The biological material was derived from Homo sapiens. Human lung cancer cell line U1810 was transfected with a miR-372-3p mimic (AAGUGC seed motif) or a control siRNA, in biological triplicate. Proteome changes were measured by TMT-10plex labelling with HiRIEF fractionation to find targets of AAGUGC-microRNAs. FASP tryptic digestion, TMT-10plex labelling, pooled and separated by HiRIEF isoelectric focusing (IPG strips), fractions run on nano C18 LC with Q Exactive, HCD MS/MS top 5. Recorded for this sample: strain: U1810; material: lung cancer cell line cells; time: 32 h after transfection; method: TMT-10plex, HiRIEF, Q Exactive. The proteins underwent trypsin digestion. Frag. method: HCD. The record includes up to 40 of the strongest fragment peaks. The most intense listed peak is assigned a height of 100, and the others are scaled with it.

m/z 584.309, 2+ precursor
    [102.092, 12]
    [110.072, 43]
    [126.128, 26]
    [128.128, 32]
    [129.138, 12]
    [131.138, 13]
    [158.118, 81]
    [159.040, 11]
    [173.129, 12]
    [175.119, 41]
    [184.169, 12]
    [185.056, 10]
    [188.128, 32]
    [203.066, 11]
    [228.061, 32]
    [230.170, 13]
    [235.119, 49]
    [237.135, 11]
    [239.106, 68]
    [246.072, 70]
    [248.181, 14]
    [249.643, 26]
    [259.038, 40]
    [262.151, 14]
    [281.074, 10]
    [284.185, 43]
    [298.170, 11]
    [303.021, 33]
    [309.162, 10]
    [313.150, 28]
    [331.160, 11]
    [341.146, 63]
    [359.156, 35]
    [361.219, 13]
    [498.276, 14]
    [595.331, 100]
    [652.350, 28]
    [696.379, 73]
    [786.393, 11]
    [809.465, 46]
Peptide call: (carb)-DSLITPHVSR [almost certain, 99%]
PTMs: carbamylation on the N-terminus | Elemental formula: C49H82N16O17 | Monoisotopic mass: 1166.6044 Da | Bonds covered: 9 of 9 | Measured neutral mass: 1166.603 Da | Order not shown by the fragments: none
Ion assignments:
    [102.092, 12] ?
    [110.072, 43] imm(H)
    [126.128, 26] ?
    [128.128, 32] ?
    [129.138, 12] ?
    [131.138, 13] ?
    [158.118, 81] ?
    [159.040, 11] b1
    [173.129, 12] ?
    [175.119, 41] y1
    [184.169, 12] ?
    [185.056, 10] ?
    [188.128, 32] ?
    [203.066, 11] ?
    [228.061, 32] b2-H2O
    [230.170, 13] ?
    [235.119, 49] int(PH)
    [237.135, 11] int(HV)
    [239.106, 68] ?
    [246.072, 70] b2
    [248.181, 14] ?
    [249.643, 26] ?
    [259.038, 40] ?
    [262.151, 14] y2
    [281.074, 10] ?
    [284.185, 43] ?
    [298.170, 11] y5(2+)
    [303.021, 33] ?
    [309.162, 10] ?
    [313.150, 28] ?
    [331.160, 11] a3
    [341.146, 63] b3-H2O
    [359.156, 35] b3
    [361.219, 13] y3
    [498.276, 14] y4
    [595.331, 100] y5
    [652.350, 28] ?
    [696.379, 73] y6
    [786.393, 11] ?
    [809.465, 46] y7